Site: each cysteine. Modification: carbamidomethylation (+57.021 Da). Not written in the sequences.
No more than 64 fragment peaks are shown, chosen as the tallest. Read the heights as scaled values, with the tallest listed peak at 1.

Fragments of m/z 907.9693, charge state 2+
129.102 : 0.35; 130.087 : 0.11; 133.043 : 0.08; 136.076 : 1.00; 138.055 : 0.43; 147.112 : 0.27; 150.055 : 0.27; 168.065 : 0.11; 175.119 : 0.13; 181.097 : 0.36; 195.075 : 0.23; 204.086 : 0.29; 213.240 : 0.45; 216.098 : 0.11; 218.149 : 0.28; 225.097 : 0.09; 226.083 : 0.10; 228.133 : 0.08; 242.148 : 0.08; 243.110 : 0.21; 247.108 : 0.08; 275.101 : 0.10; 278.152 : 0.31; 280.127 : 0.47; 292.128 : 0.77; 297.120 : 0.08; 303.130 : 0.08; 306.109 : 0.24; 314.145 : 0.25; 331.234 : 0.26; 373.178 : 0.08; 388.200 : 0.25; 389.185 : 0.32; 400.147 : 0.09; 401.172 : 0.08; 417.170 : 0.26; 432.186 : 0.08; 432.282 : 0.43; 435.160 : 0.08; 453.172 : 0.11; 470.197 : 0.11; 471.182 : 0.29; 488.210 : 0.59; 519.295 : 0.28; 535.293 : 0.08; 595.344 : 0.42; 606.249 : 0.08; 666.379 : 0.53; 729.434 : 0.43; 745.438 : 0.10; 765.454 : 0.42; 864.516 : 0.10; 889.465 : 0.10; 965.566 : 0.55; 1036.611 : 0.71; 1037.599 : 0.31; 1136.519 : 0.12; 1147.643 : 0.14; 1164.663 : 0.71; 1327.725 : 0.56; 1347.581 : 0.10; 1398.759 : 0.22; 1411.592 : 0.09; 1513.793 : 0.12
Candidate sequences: {"SSQNAYQATVVAYTLAK": "high, 99%"}
PTMs: none; Elemental formula: C80H127N21O27; Mass error: +1.7 ppm; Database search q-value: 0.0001; From protein: Uncharacterized protein (DPMN_178352, A0A9D4EC12); Measured neutral mass: 1813.924 Da
Fragment assignments: {"129.102": "y1-H2O", "130.087": "y1-NH3", "136.076": "imm(Y)", "147.112": "y1", "216.098": "internal-SQ", "218.149": "y2", "243.110": "internal-QN", "292.128": "internal-YQ", "303.130": "b3", "314.145": "internal-QNA", "331.234": "y3", "400.147": "b4-NH3", "417.170": "b4", "432.282": "y4", "470.197": "b5-H2O", "471.182": "b5-NH3", "488.210": "b5", "595.344": "y5", "666.379": "y6", "765.454": "y7", "864.516": "y8", "965.566": "y9", "1036.611": "y10", "1147.643": "y11-NH3", "1164.663": "y11", "1327.725": "y12", "1398.759": "y13"}

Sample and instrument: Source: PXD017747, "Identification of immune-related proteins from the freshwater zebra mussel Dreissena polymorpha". The sample was obtained from Dreissena polymorpha. Protease: trypsin. The data come from Q Exactive HF.